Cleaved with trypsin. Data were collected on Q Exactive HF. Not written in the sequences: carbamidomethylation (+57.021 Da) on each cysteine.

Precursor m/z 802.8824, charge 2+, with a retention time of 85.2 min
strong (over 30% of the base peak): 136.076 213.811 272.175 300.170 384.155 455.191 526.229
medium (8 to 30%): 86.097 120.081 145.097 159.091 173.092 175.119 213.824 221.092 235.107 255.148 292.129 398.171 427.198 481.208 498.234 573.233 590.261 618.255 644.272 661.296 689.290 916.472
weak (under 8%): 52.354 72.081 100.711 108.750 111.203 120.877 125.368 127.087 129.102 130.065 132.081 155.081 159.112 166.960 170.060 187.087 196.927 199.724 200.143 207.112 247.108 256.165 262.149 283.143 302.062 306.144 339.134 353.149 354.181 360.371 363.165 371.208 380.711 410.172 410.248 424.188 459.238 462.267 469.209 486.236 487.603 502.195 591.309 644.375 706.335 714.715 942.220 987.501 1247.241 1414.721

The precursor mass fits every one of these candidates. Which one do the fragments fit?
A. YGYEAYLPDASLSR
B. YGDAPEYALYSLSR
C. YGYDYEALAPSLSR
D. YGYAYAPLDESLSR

YGYAYAPLDESLSR (D). b and y ions that find a matching peak: 5 for A, 4 for B, 5 for C and 12 for D.

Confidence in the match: 0.99
Interpreted peaks:
L/I immonium 86.097
Y immonium 136.076
y1 175.119
b2 221.092
y2 262.149
int(GYA) 292.129
int(AYA) 306.144
b3 384.155
int(YAY) 398.171
a4 427.198
b4 455.191
y4 462.267
int(YAYA) 469.209
a5 590.261
y5 591.309
b5 618.255
a6 661.296
b6 689.290
y6 706.335
y8 916.472
y9 987.501